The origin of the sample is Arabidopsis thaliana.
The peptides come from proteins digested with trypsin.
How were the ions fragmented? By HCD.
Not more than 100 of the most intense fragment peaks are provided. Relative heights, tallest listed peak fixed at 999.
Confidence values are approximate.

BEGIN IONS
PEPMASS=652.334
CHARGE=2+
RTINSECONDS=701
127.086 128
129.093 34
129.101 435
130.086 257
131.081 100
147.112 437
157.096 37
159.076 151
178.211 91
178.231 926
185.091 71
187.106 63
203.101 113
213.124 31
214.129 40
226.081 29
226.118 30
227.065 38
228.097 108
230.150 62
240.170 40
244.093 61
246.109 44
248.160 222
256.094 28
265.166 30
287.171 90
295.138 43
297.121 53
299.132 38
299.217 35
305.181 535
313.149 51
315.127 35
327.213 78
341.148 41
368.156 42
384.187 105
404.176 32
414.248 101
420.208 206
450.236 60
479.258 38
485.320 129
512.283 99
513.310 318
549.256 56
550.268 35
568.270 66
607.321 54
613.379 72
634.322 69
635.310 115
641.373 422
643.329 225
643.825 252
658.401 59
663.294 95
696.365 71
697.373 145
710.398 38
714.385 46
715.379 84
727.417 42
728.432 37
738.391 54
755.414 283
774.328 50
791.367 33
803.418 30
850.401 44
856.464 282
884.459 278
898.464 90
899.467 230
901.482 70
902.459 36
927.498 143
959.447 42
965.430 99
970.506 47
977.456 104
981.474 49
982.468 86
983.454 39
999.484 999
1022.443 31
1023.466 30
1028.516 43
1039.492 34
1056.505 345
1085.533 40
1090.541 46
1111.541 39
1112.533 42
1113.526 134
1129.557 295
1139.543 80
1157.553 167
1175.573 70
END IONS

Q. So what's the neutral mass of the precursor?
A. Evaluating 2 × (m/z − 1.00728) gives 1302.653 Da.

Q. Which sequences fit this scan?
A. [Carbamidomethyl]-RISVQNEDGTK (confidence 85%)

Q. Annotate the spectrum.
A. 999.484 b8 | 305.181 y3 | 147.112 y1 | 129.101 y1-H2O | 641.373 b5 | 1056.505 b9 | 513.310 b4 | 1129.557 a10 | 755.414 b6 | 856.464 a7 | 884.459 b7 | 130.086 y1-NH3 | 643.825 precursor-NH3^2 | 643.329 precursor-H2O^2 | 248.160 y2 | 420.208 y4 | 1157.553 b10 | 159.076 internal-GT | 485.320 a4 | 977.456 y9 | 414.248 b3 | 131.081 internal-GT-CO | 663.294 y6 | 287.171 y3-H2O | 1139.543 b10-H2O | 327.213 b2 | 613.379 a5 | 187.106 internal-SV | 230.150 y2-H2O | 244.093 internal-NE | 549.256 y5 | 738.391 b6-NH3 | 774.328 y7-NH3 | 981.474 b8-H2O | 1090.541 y10 | 1028.516 a9 | 727.417 a6 | 959.447 y9-H2O | 214.129 b1 | 299.217 a2 | 226.081 internal-NE-H2O